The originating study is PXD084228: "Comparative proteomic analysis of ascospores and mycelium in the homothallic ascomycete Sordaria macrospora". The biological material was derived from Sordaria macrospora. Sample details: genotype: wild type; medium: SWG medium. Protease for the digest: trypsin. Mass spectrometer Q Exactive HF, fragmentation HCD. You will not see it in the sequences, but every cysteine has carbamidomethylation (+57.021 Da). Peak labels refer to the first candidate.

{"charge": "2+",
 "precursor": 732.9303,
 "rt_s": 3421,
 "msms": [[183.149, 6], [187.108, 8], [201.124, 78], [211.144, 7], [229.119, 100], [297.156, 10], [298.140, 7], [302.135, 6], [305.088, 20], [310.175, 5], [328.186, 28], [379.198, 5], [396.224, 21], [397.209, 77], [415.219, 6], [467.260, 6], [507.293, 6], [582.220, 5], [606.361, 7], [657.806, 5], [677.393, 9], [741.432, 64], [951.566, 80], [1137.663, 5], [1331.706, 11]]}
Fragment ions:
- 741.432: y_7+
- 951.566: y_9+
- 1137.663: y_11+
- 229.119: b_2+
- 328.186: b_3+
- 415.219: b_4+
- 310.175: b_3-H2O+
- 397.209: b_4-H2O+
- 201.124: a_2+
- 183.149: PL-CO internal
- 187.108: VS internal
- 211.144: PL internal
- 297.156: PQA internal
- 396.224: PQAV internal
- 467.260: PQAVA internal
- 507.293: PLPQA internal
- 606.361: PLPQAV internal
Top candidate: DLVSVPLPQAVAQK
ID confidence: 90%
Runners-up: none close
Monoisotopic mass: 1463.8348 Da
Share of listed intensity explained: 88%
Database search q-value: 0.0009
Measured neutral mass: 1463.846 Da